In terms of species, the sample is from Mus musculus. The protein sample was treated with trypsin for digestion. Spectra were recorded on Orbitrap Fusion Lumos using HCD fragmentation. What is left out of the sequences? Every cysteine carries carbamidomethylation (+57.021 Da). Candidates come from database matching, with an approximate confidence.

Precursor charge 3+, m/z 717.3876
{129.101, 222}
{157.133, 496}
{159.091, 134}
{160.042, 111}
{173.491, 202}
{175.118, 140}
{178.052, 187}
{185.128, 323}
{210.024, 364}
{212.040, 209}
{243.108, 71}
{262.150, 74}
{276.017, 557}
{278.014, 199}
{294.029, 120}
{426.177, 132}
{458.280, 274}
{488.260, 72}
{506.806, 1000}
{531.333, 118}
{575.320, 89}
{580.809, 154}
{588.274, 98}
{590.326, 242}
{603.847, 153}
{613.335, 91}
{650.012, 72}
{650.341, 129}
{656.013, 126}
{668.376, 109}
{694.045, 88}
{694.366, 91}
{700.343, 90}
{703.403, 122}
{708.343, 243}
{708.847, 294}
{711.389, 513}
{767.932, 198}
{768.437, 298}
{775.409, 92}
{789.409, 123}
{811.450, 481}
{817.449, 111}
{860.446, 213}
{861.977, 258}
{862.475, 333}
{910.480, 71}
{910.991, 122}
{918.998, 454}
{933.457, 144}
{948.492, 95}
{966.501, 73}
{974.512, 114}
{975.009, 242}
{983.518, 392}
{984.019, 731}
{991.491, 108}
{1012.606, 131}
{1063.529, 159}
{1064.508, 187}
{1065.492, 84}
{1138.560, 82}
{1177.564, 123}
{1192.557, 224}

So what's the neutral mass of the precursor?
Using (m/z − 1.00728) × 3, the mass is 2149.141 Da.

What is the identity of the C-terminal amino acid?
Arginine [R].

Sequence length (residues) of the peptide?
20 residues in total.

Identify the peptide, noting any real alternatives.
ALENTSISQGHPPPVPRPPR
Estimated confidence: high
Not ruled out: nothing close

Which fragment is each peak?
157.13,a2
175.12,y1
185.13,b2
458.28,y8 2+
506.81,y9 2+
603.85,y11 2+
656.01,y18 3+
711.39,y13 2+
767.93,y14 2+
768.44,y14 2+ 13C
811.45,y15 2+
861.98,y16 2+
862.48,y16 2+ 13C
910.48,y17-NH3 2+
919.00,y17 2+
974.51,y18-H2O 2+
975.01,y18-NH3 2+
983.52,y18 2+
984.02,y18 2+ 13C
1012.61,y9
1138.56,b11